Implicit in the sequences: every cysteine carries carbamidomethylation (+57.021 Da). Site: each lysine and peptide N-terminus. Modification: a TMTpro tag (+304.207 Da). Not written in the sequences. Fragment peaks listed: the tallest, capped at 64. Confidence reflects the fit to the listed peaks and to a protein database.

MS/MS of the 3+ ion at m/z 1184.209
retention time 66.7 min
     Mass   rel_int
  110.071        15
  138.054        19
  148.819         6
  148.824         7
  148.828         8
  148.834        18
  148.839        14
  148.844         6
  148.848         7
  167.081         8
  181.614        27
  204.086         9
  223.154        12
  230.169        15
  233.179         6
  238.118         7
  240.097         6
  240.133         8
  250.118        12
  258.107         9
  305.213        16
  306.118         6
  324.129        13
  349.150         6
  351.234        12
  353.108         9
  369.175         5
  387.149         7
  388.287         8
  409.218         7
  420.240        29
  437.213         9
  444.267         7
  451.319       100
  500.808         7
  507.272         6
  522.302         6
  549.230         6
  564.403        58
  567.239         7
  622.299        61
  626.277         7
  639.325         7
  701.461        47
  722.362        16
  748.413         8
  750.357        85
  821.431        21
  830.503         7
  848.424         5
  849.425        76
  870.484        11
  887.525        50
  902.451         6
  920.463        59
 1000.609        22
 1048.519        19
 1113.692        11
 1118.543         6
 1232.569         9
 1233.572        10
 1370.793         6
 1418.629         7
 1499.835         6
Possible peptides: {"DSDQVAQS(+79.97)DGEES(+79.97)PAAEEQLLGEHIK": "high, 99%"}
Mods: phosphorylation on S8 and phosphorylation on S13
Chemical formula: C130[13C]14H232N34[15N]4O61P2
Calculated monoisotopic mass: 3549.6046 Da
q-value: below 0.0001
Protein: Protein transport protein Sec31A (SEC31A, O94979)
Protein positions: 520-545
Species: Homo sapiens
Observed mass: 3549.605 Da
Fragment assignments:
451.319,y1 +K
564.403,y2 +I
701.461,y3 +H
351.234,y3²⁺
830.503,y4 +E
887.525,y5 +G
444.267,y5²⁺
1000.609,y6 +L
500.808,y6²⁺
1113.692,y7 +L
1370.793,y9 +EQ
1499.835,y10 +E
420.240,b1 +D
507.272,b2 +S
622.299,b3 +D
750.357,b4 +Q
849.425,b5 +V
920.463,b6 +A
1048.519,b7 +Q
902.451,b6-H2O
1232.569,b9-H3PO4
1418.629,b11-H3PO4
722.362,a4
821.431,a5
240.097,EQ-H2O internal
240.133,PAA internal
258.107,EQ internal
306.118,GEH-H2O internal
324.129,GEH internal
369.175,PAAE internal
387.149,EEQ internal
437.213,LGEH internal
626.277,PAAEEQ internal
110.071,imm(H)
305.213,whole tag
1233.572,b9-H3PO4 isotope

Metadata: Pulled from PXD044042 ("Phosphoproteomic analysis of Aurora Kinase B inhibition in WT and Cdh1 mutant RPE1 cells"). Sample from Homo sapiens. Experimental condition: strain: RPE1; material: cells; tmt mix: wild type and Cdh1 mutant, barasertib and untreated. Digestion was done with trypsin. Fragmentation was carried out by HCD, with Orbitrap Eclipse as the instrument.